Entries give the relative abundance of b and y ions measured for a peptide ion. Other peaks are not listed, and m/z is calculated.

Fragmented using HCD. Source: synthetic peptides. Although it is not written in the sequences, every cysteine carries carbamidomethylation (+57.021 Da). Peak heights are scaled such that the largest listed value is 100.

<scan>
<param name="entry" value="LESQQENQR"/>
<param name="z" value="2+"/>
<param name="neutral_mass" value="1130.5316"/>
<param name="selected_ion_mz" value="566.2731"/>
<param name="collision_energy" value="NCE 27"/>
<masses>175.119 243.134 303.178 330.166 401.694 417.220 445.210 509.731 546.263 674.322 802.380 889.412 1018.455</masses>
<heights>7.0 47.0 4.0 5.0 4.0 9.0 25.0 8.0 19.0 36.0 13.0 100.0 10.0</heights>
<assignment>"y_1" "b_2" "y_2" "b_3" "y_6++" "y_3" "y_7++" "y_8++" "y_4" "y_5" "y_6" "y_7" "y_8"</assignment>
</scan>

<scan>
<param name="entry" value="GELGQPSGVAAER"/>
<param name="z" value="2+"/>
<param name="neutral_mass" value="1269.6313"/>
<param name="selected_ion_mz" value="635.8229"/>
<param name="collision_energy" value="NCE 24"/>
<masses>187.071 300.155 357.177 375.199 393.709 446.236 457.738 485.235 486.249 542.791 602.326 689.358 786.410 825.410 914.469 971.490 1084.575</masses>
<heights>6.0 10.0 5.0 2.0 5.0 5.0 2.0 22.0 4.0 10.0 3.0 2.0 100.0 1.0 3.0 11.0 1.0</heights>
<assignment>"b_2" "b_3" "b_4" "y_3" "y_8++" "y_4" "y_9++" "b_5" "y_10++" "y_11++" "y_6" "y_7" "y_8" "b_9" "y_9" "y_10" "y_11"</assignment>
</scan>

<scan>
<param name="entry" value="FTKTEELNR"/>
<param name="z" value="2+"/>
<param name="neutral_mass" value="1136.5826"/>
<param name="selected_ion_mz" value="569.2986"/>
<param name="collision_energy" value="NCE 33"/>
<masses>175.119 249.123 289.162 377.218 402.246 445.241 478.266 495.764 531.289 660.331 761.379 889.474 990.521</masses>
<heights>7.0 7.0 3.0 2.0 7.0 36.0 5.0 17.0 15.0 31.0 100.0 40.0 7.0</heights>
<assignment>"y_1" "b_2" "y_2" "b_3" "y_3" "y_7++" "b_4" "y_8++" "y_4" "y_5" "y_6" "y_7" "y_8"</assignment>
</scan>

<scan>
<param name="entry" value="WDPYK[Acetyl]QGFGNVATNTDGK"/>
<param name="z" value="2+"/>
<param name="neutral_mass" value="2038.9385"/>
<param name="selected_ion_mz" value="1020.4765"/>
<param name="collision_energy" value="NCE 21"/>
<masses>204.134 319.161 420.209 534.252 562.230 635.299 706.337 732.335 739.865 805.405 860.394 861.400 869.923 917.415 927.437 976.469 1064.484 1123.538 1180.559 1308.618 1334.616 1405.654 1478.723</masses>
<heights>5.0 2.0 3.0 4.0 1.0 4.0 8.0 10.0 2.0 1.0 9.0 4.0 100.0 3.0 5.0 7.0 4.0 4.0 14.0 9.0 3.0 3.0 4.0</heights>
<assignment>"y_2" "y_3" "y_4" "y_5" "b_4" "y_6" "y_7" "b_5" "y_14++" "y_8" "b_6" "b_15++" "y_16++" "b_7" "y_17++" "y_10" "b_8" "y_11" "y_12" "y_13" "b_11" "b_12" "y_14"</assignment>
</scan>